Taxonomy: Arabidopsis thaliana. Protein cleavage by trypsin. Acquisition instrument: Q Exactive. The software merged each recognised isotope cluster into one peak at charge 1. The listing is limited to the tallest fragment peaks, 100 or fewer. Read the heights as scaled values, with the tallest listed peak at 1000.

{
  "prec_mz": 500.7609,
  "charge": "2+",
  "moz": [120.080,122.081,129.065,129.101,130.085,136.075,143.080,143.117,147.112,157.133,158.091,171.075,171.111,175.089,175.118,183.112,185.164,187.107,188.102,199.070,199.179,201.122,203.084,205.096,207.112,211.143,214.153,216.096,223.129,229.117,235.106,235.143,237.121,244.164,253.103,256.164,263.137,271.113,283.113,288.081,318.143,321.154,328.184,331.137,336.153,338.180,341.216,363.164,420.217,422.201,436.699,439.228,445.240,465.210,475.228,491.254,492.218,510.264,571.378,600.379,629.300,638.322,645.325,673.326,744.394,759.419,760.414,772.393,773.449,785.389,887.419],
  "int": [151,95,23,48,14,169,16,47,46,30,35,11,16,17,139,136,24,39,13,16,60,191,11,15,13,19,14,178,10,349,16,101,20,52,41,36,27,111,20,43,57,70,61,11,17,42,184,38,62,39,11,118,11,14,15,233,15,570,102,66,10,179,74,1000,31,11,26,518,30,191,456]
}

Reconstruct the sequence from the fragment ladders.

The precursor, m/z 500.7609 with charge state 2+, has neutral mass 999.507 Da.

y series, read from the C-terminus, starting from water plus a proton (19.018):
y1 175.118: +156.100 = R
y2 338.180: +163.062 = Y
y3 439.228: +101.048 = T
y4 510.264: +71.036 = A
y5 673.326: +163.062 = Y
y6 772.393: +99.067 = V
y7 887.419: +115.026 = D
Whole peptide (MH+) minus the last y ion: 113.10 = L/I

In the b series, reading runs from the N-terminus and begins at a proton (1.007):
b2 229.117: +228.110 = a gap consistent with D + L/I, or E + V, or M + P
b3 328.184: +99.067 = V

It matches LDVYATYR, which is 999.503 Da by calculation. These steps cannot tell L from I.

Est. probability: 0.99
Ion assignments: {"136.075": "imm. Y", "158.091": "y1-17", "175.118": "y1", "201.122": "a2", "207.112": "int YA-28", "229.117": "b2", "235.106": "int YA", "235.143": "int VY-28", "263.137": "int VY", "318.143": "int YAT-18", "321.154": "y2-17", "328.184": "b3", "336.153": "int YAT", "338.180": "y2", "422.201": "y3-17", "439.228": "y3", "510.264": "y4", "645.325": "b6-18", "673.326": "y5", "772.393": "y6", "887.419": "y7"}